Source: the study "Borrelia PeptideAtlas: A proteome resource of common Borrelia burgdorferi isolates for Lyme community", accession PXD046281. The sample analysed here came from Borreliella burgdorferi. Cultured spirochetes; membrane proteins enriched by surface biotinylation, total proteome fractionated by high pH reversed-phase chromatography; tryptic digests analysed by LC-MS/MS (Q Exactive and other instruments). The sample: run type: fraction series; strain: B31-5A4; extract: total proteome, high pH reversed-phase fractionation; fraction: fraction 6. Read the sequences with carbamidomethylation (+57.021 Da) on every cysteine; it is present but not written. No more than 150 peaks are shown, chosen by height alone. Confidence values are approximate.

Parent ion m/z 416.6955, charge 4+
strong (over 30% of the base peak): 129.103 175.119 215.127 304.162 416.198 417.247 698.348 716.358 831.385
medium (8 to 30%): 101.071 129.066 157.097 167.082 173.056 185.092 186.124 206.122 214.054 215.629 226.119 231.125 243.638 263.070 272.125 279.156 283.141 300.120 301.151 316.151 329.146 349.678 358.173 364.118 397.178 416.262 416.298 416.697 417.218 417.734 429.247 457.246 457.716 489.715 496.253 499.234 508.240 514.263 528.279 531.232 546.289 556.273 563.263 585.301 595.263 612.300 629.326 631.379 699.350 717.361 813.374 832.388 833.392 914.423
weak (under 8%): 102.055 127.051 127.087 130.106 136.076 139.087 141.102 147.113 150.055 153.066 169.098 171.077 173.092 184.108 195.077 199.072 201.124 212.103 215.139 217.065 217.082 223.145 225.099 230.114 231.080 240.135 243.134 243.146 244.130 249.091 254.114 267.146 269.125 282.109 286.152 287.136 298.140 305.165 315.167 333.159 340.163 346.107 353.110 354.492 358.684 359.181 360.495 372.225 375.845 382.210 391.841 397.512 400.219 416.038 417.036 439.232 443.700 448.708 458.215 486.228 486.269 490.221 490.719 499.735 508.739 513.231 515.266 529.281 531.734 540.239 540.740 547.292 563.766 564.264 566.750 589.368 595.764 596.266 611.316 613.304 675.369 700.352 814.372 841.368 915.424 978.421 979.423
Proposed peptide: unknown